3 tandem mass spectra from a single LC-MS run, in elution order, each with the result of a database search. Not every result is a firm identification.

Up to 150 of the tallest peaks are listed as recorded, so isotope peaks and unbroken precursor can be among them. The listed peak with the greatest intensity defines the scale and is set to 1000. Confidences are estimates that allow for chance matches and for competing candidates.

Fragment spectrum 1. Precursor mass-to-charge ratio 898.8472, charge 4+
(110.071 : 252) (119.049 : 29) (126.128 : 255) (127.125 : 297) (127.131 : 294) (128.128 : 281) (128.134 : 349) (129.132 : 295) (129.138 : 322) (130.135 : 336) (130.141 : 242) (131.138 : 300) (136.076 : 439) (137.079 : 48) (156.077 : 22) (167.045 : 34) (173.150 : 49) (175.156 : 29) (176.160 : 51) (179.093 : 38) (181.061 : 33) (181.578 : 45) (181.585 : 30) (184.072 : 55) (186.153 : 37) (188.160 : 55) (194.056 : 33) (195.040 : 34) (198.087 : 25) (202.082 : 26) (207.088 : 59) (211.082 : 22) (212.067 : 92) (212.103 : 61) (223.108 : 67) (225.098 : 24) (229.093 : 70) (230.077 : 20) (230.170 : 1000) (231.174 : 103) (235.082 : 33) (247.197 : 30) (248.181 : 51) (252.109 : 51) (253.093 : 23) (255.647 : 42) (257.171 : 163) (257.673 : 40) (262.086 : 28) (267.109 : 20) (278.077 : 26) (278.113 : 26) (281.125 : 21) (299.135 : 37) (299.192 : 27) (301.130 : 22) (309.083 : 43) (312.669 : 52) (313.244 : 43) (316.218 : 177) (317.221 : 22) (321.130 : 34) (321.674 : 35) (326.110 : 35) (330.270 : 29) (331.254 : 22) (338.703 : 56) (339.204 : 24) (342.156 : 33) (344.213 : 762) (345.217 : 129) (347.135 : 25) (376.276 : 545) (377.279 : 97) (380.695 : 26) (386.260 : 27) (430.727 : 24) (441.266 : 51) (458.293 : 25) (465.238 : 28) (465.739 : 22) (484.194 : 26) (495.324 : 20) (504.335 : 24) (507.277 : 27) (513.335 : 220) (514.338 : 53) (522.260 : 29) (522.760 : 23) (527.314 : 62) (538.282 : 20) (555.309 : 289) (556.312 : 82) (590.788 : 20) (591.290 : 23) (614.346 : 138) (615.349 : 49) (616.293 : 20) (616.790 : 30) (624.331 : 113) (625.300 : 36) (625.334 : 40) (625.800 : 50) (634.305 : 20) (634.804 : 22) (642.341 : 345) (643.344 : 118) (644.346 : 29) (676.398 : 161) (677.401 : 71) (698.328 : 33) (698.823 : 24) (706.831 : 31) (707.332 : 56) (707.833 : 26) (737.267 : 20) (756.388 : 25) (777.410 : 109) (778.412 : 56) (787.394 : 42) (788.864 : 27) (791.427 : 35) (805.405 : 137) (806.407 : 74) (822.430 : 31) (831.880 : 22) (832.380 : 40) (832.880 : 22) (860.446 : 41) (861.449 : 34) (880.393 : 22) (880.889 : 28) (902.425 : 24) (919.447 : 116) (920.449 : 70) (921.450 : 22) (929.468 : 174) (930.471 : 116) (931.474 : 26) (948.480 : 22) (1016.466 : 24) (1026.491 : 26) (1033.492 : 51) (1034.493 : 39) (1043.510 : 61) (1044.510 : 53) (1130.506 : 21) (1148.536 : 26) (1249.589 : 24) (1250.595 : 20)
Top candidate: (tmt)-NPNSYNNNNNM(ox)NSYYS(ph)HNS(ph)S(ph)DYHK(tmt) 20% or (tmt)-NPNSYNNNNNM(ox)NSYY(ph)SHNS(ph)S(ph)DYHK(tmt) 15% or (tmt)-NPNSYNNNNNM(ox)NSY(ph)YSHNS(ph)S(ph)DYHK(tmt) 15% or (tmt)-NPNSYNNNNNM(ox)NS(ph)YYSHNS(ph)S(ph)DYHK(tmt) 10%
Localization is not certain.
Explained peaks for the first candidate: 376.276: y1 | 513.335: y2 | 257.171: y2²⁺ | 676.398: y3 | 338.703: y3²⁺ | 791.427: y4 | 344.213: b1 | 441.266: b2 | 555.309: b3 | 642.341: b4 | 805.405: b5 | 919.447: b6 | 1033.492: b7 | 495.324: y2-H2O | 860.446: y5-H3PO4 | 430.727: y5-H3PO4²⁺ | 538.282: b3-NH3 | 624.331: b4-H2O | 787.394: b5-H2O | 902.425: b6-NH3 | 1016.466: b7-NH3 | 1130.506: b8-NH3 | 316.218: a1 | 527.314: a3 | 614.346: a4 | 777.410: a5 | 184.072: internal NS-H2O | 202.082: internal NS | 212.103: internal PN | 229.093: internal NN | 252.109: internal HN | 262.086: internal NM(ox) | 278.113: internal YN | 281.125: internal PNS-H2O | 299.135: internal PNS | 301.130: internal YH | 110.071: Imm-H | 136.076: Imm-Y | 230.170: intact tag | 126.128: reporter | 127.125: reporter | 127.131: reporter | 128.128: reporter | 128.134: reporter | 129.132: reporter | 129.138: reporter | 130.135: reporter | 130.141: reporter | 131.138: reporter | 137.079: Imm-Y M+1 | 231.174: intact tag M+1 | 257.673: y2²⁺ M+1 | 317.221: a1 M+1 | 339.204: y3²⁺ M+1 | 345.217: b1 M+1 | 377.279: y1 M+1 | 514.338: y2 M+1 | 556.312: b3 M+1 | 615.349: a4 M+1 | 625.334: b4-H2O M+1 | 643.344: b4 M+1 | 644.346: b4 M+2 | 677.401: y3 M+1 | 778.412: a5 M+1 | 806.407: b5 M+1 | 861.449: y5-H3PO4 M+1 | 920.449: b6 M+1 | 921.450: b6 M+2 | 1034.493: b7 M+1

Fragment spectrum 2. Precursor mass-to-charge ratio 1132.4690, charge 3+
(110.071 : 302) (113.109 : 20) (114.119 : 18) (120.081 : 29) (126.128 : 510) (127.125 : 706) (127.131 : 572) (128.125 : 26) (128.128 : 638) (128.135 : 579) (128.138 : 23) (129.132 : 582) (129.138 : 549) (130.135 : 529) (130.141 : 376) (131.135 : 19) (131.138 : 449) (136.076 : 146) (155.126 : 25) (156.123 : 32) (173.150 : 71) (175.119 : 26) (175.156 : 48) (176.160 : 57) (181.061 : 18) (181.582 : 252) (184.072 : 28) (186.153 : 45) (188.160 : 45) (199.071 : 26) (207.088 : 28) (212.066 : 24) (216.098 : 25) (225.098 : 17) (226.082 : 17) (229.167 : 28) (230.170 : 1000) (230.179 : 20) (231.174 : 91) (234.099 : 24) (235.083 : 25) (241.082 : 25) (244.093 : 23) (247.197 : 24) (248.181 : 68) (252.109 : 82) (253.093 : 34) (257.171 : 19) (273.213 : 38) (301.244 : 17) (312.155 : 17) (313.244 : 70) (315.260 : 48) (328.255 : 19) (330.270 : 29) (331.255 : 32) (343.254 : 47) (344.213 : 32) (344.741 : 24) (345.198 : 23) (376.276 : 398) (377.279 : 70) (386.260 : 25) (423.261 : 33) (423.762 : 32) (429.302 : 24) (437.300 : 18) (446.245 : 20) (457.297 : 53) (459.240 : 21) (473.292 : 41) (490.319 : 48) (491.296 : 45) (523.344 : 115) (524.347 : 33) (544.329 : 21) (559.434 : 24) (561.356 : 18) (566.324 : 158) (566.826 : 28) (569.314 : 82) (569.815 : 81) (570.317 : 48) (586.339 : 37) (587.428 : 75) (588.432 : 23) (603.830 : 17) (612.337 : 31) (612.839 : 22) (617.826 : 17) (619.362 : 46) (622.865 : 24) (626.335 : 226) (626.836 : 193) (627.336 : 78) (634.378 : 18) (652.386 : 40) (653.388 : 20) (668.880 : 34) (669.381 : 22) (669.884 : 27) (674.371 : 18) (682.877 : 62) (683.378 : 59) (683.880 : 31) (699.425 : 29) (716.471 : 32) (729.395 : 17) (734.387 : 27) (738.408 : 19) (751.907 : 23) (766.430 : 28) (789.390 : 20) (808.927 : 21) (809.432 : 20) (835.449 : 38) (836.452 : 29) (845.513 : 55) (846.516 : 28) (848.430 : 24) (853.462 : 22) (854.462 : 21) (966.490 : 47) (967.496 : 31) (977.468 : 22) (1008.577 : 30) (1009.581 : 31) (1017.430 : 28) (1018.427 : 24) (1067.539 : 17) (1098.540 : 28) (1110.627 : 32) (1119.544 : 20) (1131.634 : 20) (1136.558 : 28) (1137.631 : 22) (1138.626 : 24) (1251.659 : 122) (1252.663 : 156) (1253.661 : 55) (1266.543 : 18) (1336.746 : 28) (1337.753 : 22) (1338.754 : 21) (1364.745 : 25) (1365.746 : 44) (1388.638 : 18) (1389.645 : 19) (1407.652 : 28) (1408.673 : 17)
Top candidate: (tmt)-K(tmt)EEYENIHNSS(ph)NS(ph)T(ph)MS(ph)NEFK(tmt) 20% or (tmt)-K(tmt)EEYENIHNS(ph)S(ph)NS(ph)TMS(ph)NEFK(tmt) 20% or (tmt)-K(tmt)EEYENIHNS(ph)SNS(ph)T(ph)MS(ph)NEFK(tmt) 20% or (tmt)-K(tmt)EEYENIHNS(ph)S(ph)NST(ph)MS(ph)NEFK(tmt) 20%
Localization is not certain.
Explained peaks for the first candidate: 376.276: y1 | 523.344: y2 | 652.386: y3 | 766.430: y4 | 587.428: b1 | 716.471: b2 | 845.513: b3 | 423.261: b3²⁺ | 1008.577: b4 | 569.314: b5²⁺ | 1251.659: b6 | 626.335: b6²⁺ | 1364.745: b7 | 682.877: b7²⁺ | 634.378: y3-H2O | 835.449: y5-H3PO4 | 966.490: y6-H3PO4 | 617.826: b6-NH3²⁺ | 559.434: a1 | 1336.746: a7 | 110.071: Imm-H | 120.081: Imm-F | 136.076: Imm-Y | 230.170: intact tag | 126.128: reporter | 127.125: reporter | 127.131: reporter | 128.125: reporter | 128.128: reporter | 128.135: reporter | 128.138: reporter | 129.132: reporter | 129.138: reporter | 130.135: reporter | 130.141: reporter | 131.135: reporter | 131.138: reporter | 231.174: intact tag M+1 | 377.279: y1 M+1 | 423.762: b3²⁺ M+1 | 524.347: y2 M+1 | 569.815: b5²⁺ M+1 | 570.317: b5²⁺ M+2 | 588.432: b1 M+1 | 626.836: b6²⁺ M+1 | 627.336: b6²⁺ M+2 | 653.388: y3 M+1 | 683.378: b7²⁺ M+1 | 683.880: b7²⁺ M+2 | 836.452: y5-H3PO4 M+1 | 846.516: b3 M+1 | 967.496: y6-H3PO4 M+1 | 1009.581: b4 M+1 | 1252.663: b6 M+1 | 1253.661: b6 M+2 | 1337.753: a7 M+1 | 1338.754: a7 M+2

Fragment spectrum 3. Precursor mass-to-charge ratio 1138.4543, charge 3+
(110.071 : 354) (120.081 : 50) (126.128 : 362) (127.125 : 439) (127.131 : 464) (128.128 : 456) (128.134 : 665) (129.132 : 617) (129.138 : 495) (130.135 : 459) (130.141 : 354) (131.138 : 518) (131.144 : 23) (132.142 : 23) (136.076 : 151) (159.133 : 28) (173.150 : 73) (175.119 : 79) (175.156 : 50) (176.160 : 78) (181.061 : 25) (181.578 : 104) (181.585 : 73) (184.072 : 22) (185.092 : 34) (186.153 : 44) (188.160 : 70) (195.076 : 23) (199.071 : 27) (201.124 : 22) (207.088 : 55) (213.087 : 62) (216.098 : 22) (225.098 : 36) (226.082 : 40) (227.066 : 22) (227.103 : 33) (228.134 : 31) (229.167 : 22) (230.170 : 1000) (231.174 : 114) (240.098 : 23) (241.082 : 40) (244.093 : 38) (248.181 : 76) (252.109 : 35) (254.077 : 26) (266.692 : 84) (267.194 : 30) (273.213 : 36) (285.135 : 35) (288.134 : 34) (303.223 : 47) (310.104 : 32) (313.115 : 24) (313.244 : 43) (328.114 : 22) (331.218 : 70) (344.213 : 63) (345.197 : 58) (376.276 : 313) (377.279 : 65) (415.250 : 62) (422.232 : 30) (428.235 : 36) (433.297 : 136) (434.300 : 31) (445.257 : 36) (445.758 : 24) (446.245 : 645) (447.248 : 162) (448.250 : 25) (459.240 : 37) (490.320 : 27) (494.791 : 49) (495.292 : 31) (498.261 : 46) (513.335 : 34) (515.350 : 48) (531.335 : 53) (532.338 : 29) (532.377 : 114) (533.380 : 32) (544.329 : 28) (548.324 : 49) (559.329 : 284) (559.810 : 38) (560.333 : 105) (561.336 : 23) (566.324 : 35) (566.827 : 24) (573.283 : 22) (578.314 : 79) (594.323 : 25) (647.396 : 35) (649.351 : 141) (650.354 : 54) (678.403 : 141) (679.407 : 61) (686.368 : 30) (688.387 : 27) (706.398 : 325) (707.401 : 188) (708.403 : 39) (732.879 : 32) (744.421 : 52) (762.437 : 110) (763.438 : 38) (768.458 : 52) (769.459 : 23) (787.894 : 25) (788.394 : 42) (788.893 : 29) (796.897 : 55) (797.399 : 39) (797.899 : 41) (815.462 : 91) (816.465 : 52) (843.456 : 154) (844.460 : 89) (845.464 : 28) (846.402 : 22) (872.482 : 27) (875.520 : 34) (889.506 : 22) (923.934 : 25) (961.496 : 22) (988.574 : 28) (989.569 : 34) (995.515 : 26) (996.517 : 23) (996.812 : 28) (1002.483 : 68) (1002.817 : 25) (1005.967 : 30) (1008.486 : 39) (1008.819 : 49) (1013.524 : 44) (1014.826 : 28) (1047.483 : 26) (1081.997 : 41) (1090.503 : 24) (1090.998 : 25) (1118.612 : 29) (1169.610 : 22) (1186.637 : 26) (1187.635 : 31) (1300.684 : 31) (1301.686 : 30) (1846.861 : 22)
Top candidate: (tmt)-TDLFHS(ph)TYS(ph)S(ph)DEYNS(ph)EVQNDRK(tmt) 15% or (tmt)-TDLFHS(ph)TY(ph)S(ph)SDEYNS(ph)EVQNDRK(tmt) 15% or (tmt)-TDLFHS(ph)TY(ph)SS(ph)DEYNS(ph)EVQNDRK(tmt) 10% or (tmt)-TDLFHST(ph)YS(ph)S(ph)DEYNS(ph)EVQNDRK(tmt) 10%
Localization is not certain.
Explained peaks for the first candidate: 376.276: y1 | 532.377: y2 | 266.692: y2²⁺ | 889.506: y5 | 445.257: y5²⁺ | 988.574: y6 | 494.791: y6²⁺ | 331.218: b1 | 446.245: b2 | 559.329: b3 | 706.398: b4 | 843.456: b5 | 422.232: b5²⁺ | 515.350: y2-NH3 | 744.421: y4-NH3 | 872.482: y5-NH3 | 1186.637: y8-H3PO4 | 1300.684: y9-H3PO4 | 796.897: y11-H3PO4²⁺ | 428.235: b2-H2O | 688.387: b4-H2O | 1013.524: b7-H3PO4 | 303.223: a1 | 531.335: a3 | 678.403: a4 | 815.462: a5 | 228.134: internal VQ | 285.135: internal FH | 110.071: Imm-H | 120.081: Imm-F | 136.076: Imm-Y | 230.170: intact tag | 126.128: reporter | 127.125: reporter | 127.131: reporter | 128.128: reporter | 128.134: reporter | 129.132: reporter | 129.138: reporter | 130.135: reporter | 130.141: reporter | 131.138: reporter | 131.144: reporter | 132.142: reporter M+1 | 231.174: intact tag M+1 | 267.194: y2²⁺ M+1 | 377.279: y1 M+1 | 445.758: y5²⁺ M+1 | 447.248: b2 M+1 | 448.250: b2 M+2 | 495.292: y6²⁺ M+1 | 532.338: a3 M+1 | 533.380: y2 M+1 | 560.333: b3 M+1 | 561.336: b3 M+2 | 679.407: a4 M+1 | 707.401: b4 M+1 | 708.403: b4 M+2 | 797.399: y11-H3PO4²⁺ M+1 | 797.899: y11-H3PO4²⁺ M+2 | 816.465: a5 M+1 | 844.460: b5 M+1 | 845.464: b5 M+2 | 989.569: y6 M+1 | 1187.635: y8-H3PO4 M+1 | 1301.686: y9-H3PO4 M+1

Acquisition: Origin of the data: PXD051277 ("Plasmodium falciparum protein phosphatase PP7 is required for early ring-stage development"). Species: Plasmodium falciparum 3D7. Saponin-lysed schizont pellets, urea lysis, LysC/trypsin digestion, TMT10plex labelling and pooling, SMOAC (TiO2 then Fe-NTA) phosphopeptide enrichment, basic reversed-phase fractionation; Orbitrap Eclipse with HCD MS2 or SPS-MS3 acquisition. Sample conditions: strain: 3D7 DiCre PP7-HA:loxP; material: schizonts (saponin-lysed parasite pellet); medium: RPMI 1640 with Albumax II in human erythrocytes; extract: SMOAC phosphopeptide enrichment, basic reversed-phase fractionation; tmt channels: vehicle (DMSO) vs rapamycin-induced PP7 disruption, 5 each; fraction: fraction 4. Protease used: trypsin. Instrument: Orbitrap Eclipse (fragmentation by HCD).